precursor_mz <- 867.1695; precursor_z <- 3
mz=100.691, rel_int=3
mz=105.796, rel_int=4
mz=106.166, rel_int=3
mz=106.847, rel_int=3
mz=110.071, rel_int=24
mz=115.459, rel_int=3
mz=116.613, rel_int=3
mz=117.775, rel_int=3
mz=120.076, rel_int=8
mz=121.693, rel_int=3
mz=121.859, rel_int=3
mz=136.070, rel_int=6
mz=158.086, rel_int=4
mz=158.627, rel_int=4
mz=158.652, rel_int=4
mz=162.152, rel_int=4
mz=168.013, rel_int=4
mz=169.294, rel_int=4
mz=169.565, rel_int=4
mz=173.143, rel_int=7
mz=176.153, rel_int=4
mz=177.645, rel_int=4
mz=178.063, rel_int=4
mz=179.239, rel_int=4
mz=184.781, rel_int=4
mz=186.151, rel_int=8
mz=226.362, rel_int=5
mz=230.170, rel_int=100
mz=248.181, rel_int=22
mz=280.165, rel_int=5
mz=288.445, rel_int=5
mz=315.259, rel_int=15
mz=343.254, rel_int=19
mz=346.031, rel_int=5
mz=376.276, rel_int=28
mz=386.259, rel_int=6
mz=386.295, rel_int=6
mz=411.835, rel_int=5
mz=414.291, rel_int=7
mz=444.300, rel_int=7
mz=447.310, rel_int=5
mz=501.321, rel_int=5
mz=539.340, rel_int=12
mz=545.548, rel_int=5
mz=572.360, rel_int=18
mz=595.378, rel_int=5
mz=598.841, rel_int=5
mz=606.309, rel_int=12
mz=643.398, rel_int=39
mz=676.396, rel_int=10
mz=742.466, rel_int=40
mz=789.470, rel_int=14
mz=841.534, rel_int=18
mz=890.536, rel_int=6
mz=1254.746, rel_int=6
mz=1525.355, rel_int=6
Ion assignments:
cleaved tag	230.170
b6	742.466
b5	643.398
y1	376.276
immonium H	110.071
b7	841.534
b4	572.360
y2	539.340
y3	676.396
y5	890.536
b3	501.321
Possible sequences:
#1 (+229.16)-GITAAVVINGSVANVGGTLHYK(+229.16) (90%)
Modifications: a TMT 6/10/11-plex tag on the N-terminus and a TMT 6/10/11-plex tag on K22 | Theoretical neutral mass: 2598.4899 Da | Error: -1.2 ppm | Share of listed intensity explained: 53% | Bonds covered: 9 of 21 | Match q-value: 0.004 | Protein match: Acyl-coenzyme A thioesterase 2, mitochondrial (ACOT2, P49753) | Position in protein: 309-330 | Organism: Homo sapiens | Precursor neutral mass: 2598.487 Da | Stretches of unproven order: G1-T3, I8-G17, T18-L19

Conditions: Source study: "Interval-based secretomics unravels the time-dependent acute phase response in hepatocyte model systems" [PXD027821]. The sample was obtained from Homo sapiens. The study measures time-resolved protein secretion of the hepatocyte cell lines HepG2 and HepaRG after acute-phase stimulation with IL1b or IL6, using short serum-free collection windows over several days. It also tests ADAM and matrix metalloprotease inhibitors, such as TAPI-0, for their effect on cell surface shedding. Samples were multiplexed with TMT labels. Conditions of this sample: material: secretome (cell culture supernatant). Proteolytic enzyme: trypsin. MS instrument: Q Exactive.